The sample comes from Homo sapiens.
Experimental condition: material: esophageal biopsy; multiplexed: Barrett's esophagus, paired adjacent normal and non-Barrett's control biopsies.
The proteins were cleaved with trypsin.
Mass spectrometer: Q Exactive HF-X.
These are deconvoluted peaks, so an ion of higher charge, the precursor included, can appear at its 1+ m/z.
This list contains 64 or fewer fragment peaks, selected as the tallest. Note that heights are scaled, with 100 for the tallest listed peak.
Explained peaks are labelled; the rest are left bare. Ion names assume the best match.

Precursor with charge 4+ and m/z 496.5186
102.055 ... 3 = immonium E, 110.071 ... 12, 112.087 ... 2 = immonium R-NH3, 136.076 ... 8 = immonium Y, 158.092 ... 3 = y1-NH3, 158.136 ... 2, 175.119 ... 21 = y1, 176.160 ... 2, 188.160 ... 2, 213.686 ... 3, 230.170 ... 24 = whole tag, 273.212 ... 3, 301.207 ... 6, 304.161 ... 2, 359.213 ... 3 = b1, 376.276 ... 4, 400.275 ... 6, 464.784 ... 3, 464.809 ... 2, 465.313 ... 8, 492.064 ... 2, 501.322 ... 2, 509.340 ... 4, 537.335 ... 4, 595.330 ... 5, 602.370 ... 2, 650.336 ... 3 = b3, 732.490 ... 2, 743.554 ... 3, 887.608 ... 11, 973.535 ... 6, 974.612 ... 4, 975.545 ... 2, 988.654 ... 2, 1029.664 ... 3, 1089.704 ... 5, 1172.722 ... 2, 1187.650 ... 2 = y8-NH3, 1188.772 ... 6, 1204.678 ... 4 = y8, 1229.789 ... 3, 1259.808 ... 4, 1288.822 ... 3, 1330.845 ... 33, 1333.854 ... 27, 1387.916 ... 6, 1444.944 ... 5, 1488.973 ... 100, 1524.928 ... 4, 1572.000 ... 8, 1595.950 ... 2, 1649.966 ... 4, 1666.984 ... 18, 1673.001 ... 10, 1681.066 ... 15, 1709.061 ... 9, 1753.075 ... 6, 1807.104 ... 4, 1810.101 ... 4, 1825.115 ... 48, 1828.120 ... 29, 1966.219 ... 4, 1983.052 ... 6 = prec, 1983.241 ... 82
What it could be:
* (+229.16)-EQYEAMAEK(+229.16)NRR - fairly confident
Precursor error: +2.2 ppm | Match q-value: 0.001 | Source protein: Keratin, type I cytoskeletal 15 (KRT15, P19012) | Position in protein: 280-291 | Species: Homo sapiens | Stretches of unproven order: Q2-Y3, A5-R11